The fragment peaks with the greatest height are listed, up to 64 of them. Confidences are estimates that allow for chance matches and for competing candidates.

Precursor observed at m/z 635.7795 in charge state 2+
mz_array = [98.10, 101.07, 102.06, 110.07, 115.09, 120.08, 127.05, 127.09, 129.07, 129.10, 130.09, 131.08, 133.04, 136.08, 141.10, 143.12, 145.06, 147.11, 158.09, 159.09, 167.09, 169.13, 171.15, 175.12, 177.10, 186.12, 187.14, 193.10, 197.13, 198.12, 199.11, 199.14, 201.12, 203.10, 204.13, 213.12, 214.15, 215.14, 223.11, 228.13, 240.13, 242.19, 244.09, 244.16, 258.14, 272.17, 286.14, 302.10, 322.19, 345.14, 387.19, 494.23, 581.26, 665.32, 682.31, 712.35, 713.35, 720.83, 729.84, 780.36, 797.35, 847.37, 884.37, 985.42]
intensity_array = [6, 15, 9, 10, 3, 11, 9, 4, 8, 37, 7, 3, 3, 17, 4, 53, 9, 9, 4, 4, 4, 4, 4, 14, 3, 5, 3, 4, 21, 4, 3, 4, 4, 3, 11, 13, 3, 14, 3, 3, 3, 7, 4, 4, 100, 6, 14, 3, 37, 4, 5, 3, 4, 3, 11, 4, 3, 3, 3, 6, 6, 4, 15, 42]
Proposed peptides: {"[Carbamidomethyl]-DITSDTSGDFR": "65%"}
Observed mass: 1269.544 Da
Marked peaks: 258.14 is a(2), 985.42 is y(9), 322.19 is y(2), 197.13 is int IT-H2O, 884.37 is y(8), 175.12 is y(1), 215.14 is int IT, 286.14 is b(2), 120.08 is immonium F, 682.31 is y(6), 145.06 is a(1), 797.35 is y(7), 387.19 is b(3), 158.09 is y(1)-NH3, 581.26 is y(5), 494.23 is y(4), 187.14 is int IT-CO

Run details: Recorded for this sample: material: lung. The protein sample was treated with trypsin for digestion. Method used for fragmentation: HCD.